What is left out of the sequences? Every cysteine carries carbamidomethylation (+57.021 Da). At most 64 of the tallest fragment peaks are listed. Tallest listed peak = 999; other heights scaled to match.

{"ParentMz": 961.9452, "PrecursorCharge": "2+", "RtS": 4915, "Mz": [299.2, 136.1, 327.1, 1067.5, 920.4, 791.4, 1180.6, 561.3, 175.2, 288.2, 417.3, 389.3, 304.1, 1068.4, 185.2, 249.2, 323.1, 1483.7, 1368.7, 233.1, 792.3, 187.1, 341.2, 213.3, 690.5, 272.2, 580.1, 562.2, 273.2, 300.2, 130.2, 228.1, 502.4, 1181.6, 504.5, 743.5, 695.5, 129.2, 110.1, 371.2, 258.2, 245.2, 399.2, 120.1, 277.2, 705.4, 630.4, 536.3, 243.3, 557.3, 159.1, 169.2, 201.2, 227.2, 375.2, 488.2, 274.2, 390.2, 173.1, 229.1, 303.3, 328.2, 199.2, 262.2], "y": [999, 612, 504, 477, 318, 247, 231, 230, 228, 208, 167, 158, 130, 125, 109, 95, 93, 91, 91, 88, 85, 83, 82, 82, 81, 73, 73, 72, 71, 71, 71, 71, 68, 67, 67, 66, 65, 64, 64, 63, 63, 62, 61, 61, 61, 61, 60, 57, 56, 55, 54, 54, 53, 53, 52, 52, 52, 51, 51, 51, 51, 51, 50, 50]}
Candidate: YYLN[Deamidated]GMLFETEGSELR
Match confidence: secure
Mods: deamidation on N4; Elemental formula: C86H127N19O29S; Calculated monoisotopic mass: 1921.8768 Da; Error: -0.5 ppm; Share of listed intensity explained: 56%; Bond coverage: 13 of 15; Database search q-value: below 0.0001; Observed mass: 1921.876 Da; Residues whose order the peaks leave open: G5-M6
Ions assigned:
120.1	Imm-F
175.2	y1
288.2	y2
299.2	a2
327.1	b2
399.2	y3-H2O
417.3	y3
504.5	y4
561.3	y5
562.2	y5 iso1
690.5	y6
743.5	b6
791.4	y7
792.3	y7 iso1
920.4	y8
1067.5	y9
1068.4	y9 iso1
1180.6	y10
1181.6	y10 iso1
1368.7	y12
1483.7	y13

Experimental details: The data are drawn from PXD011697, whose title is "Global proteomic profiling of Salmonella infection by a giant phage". Sample origin: Salmonella phage SPN3US. Recorded for this sample: material: cells; medium: M9CA medium with glucose. The digestion used trypsin. Data were collected on Orbitrap Fusion Lumos. Fragments were measured at unit resolution, so match them within 0.5 m/z.